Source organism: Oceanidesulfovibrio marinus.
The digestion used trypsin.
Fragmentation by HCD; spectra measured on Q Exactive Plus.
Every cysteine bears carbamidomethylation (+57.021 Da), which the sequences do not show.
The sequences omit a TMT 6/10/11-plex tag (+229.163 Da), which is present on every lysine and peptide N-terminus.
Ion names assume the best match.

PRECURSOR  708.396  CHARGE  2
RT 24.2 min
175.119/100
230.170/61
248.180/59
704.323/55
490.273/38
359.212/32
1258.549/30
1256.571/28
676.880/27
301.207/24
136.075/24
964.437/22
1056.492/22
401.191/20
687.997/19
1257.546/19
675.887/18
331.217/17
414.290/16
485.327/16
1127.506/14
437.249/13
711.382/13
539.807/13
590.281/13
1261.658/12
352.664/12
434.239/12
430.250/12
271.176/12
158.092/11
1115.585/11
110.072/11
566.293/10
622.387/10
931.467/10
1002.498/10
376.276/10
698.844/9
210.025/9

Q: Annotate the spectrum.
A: 175.119 is y1 | 437.249 is y3 | 566.293 is y4 | 931.467 is y7 | 1002.498 is y8 | 1115.585 is y9 | 301.207 is b1 | 414.290 is b2 | 485.327 is b3 | 622.387 is b4 | 490.273 is b7++ | 539.807 is b8++ | 158.092 is y1-NH3 | 110.072 is imm H | 136.075 is imm Y | 230.170 is cleaved tag

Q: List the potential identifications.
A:
* ALAHVEEVYR (very strong, 99%)

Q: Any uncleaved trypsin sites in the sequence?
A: No site was missed.